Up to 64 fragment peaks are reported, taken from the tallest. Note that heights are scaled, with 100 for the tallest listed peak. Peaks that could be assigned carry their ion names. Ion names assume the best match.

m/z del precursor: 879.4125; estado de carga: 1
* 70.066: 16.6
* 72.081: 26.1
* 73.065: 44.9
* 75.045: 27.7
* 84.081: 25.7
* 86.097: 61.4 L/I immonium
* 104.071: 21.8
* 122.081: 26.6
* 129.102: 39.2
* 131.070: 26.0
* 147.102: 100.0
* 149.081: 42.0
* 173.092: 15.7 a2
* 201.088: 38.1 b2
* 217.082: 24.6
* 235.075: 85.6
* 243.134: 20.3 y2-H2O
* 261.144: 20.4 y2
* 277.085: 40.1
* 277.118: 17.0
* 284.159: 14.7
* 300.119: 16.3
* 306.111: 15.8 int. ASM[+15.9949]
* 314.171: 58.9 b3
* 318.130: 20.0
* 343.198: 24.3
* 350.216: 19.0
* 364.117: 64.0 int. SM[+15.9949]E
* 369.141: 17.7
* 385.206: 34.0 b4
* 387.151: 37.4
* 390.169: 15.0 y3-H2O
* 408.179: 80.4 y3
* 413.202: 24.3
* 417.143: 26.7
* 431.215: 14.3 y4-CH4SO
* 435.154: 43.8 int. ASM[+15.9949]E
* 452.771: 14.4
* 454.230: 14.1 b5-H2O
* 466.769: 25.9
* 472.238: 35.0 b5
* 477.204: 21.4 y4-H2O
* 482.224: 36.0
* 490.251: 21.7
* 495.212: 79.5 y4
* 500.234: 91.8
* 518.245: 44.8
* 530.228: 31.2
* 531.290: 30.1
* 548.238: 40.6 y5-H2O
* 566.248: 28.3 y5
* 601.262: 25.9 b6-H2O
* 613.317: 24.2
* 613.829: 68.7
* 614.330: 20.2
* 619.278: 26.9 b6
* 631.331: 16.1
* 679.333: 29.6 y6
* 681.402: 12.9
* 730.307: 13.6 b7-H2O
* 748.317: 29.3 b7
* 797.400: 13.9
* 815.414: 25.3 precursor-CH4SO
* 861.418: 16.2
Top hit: AELASM[+15.9949]EL (prob. 0.99)
Mods: oxidation on M6 | Intensity explained: 41% | Cleavages seen: 6 of 7 | Source protein: Nuclear receptor corepressor 2 (NCOR2, Q9Y618) | Location: 602-609 | Taxon: Homo sapiens | Neutral mass: 878.405 Da | Order not fixed by the main ion series: A1-E2

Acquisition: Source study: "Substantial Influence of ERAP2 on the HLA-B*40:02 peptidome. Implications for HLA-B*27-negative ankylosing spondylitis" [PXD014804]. Sampled organism(s): Homo sapiens. Conditions of this sample: strain: HMy2.C1R transfected with HLA-B*40:02; material: B lymphoblastoid cells; extract: HLA class I-bound peptides (W6/32 immunoaffinity, acid elution). No protease was used to prepare these peptides. The fragmentation method was HCD, and the measurements were made on Q Exactive.